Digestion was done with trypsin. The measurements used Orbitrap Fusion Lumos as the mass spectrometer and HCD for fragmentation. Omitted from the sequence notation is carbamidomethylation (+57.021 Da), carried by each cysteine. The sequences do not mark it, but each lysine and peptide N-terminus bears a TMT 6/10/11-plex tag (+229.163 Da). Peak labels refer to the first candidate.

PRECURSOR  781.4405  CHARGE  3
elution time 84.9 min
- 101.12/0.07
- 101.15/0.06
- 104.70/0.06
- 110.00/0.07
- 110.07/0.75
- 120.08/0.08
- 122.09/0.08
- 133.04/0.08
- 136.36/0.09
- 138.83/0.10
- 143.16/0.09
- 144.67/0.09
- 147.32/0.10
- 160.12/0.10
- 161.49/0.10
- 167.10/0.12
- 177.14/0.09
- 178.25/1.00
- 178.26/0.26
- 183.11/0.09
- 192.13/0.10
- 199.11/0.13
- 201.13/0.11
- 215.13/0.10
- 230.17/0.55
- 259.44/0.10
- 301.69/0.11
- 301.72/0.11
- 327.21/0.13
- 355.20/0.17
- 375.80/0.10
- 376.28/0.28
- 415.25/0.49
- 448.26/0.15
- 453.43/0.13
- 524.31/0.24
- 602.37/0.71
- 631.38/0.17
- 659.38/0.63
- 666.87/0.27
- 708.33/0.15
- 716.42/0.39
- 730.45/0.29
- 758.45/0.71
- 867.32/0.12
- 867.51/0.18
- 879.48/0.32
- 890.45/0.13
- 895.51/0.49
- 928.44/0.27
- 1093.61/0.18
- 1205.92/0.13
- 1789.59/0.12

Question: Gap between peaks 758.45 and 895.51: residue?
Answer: The separation is 137.06, consistent with histidine (H) at residue mass 137.06.

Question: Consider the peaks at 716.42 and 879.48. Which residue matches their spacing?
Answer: It works out to 163.06, which fits tyrosine (Y) (residue mass 163.06).

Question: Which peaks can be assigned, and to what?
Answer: 376.28 [y1 +K]; 602.37 [y3 +PE]; 301.69 [y3^2]; 716.42 [y4 +N]; 879.48 [y5 +Y]; 415.25 [b2 +GQ]; 659.38 [b4 +PF]; 758.45 [b5 +V]; 895.51 [b6 +H]; 448.26 [b6^2]; 1093.61 [b8 +PT]; 666.87 [b11-H2O^2]; 631.38 [a4]; 730.45 [a5]; 867.51 [a6]; 183.11 [int VT-H2O]; 199.11 [int PT]; 201.13 [int VT]; 355.20 [int PTGV]; 110.07 [imm(H)]; 120.08 [imm(F)]; 230.17 [cleaved tag]

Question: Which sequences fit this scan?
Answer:
* GQPFVHPTGVTIYNPEK [near certain, 99%]

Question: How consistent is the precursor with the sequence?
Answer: Expected m/z 781.4351; deviation +6.9 ppm.